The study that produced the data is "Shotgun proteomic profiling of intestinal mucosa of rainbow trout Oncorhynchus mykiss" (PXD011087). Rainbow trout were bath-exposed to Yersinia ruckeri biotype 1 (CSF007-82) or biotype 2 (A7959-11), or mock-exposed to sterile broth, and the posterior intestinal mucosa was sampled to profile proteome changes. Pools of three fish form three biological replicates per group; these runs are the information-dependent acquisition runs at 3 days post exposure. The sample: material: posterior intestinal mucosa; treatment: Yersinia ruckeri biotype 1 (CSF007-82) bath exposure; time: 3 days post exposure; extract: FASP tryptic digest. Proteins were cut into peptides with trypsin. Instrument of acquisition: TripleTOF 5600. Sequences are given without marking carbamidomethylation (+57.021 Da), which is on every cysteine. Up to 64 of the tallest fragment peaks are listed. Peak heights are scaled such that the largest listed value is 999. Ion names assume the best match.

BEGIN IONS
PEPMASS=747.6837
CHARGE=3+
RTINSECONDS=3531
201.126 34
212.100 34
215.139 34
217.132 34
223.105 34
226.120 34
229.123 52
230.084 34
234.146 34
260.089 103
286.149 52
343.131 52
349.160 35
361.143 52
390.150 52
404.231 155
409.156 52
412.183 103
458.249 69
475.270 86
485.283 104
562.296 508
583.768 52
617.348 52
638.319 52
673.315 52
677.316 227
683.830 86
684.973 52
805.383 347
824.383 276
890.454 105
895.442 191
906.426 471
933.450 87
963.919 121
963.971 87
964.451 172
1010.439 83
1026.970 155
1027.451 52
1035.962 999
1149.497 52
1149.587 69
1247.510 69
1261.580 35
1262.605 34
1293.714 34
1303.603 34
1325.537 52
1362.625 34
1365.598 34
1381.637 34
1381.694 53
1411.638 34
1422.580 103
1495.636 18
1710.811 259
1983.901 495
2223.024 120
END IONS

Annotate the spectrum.
y4+ at 404.231, y5+ at 475.270, y6+ at 562.296, y7+ at 677.316, y8+ at 824.383, y9+ at 895.442, y10+ at 1010.439, y13++ at 683.830, y15++ at 805.383, y16+ at 1710.811, y17++ at 906.426, y19+ at 1983.901, y20++ at 1035.962, y3-NH3+ at 286.149, y12-NH3+ at 1262.605, y20-H2O++ at 1026.970, y20-NH3++ at 1027.451, b5-H2O+ at 412.183, SGD internal at 260.089, QSLR internal at 485.283

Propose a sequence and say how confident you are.
GLSGDTTDQSLRDAFDSATGAR 99%

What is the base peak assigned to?
m/z 1035.962 represents y20++, namely the last 20 residues (SGDTTDQSLRDAFDSATGAR), charge 2+.

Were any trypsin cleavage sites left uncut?
1 (after R12).

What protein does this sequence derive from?
Nucleolin (GSONMT00018656001, A0A060XSE1), residues 508 to 529; it is shared, with other genes numbering 1.

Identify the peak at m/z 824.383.
Ion y8+ is the peak at m/z 824.383: the last 8 residues (FDSATGAR), charge 1+.